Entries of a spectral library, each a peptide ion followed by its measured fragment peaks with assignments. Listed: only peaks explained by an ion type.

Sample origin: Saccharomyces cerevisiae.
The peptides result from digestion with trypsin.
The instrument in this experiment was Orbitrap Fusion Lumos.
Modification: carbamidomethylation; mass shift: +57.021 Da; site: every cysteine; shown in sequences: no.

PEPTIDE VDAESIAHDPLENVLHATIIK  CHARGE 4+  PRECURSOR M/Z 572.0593
187.107	18	a2+
201.087	6	AE internal
209.103	4	AH internal
215.102	25	b2+
260.197	6	y2+
286.140	3	b3+
341.716	7	y6++
504.814	7	y9++
545.366	9	y5+
557.645	7	y15+++
567.556	4	precursor-H2O++++
567.808	4	precursor-NH3++++
595.338	3	y16+++
624.350	20	y17+++
667.364	5	y18+++
674.403	13	y12++
674.904	13	y12++ isotope
682.424	21	y6+
691.044	63	y19+++
691.378	100	y19+++ isotope
696.327	4	b13++
729.386	61	y20+++
731.915	5	y13++
732.418	8	y13++ isotope
795.508	17	y7+
800.446	6	y14++
800.947	12	y14++ isotope
835.964	14	y15++
936.021	5	y17++
1008.617	4	y9+
1277.607	4	b12+
1347.797	4	y12+
1348.799	5	y12+ isotope
Estimated probability: 0.99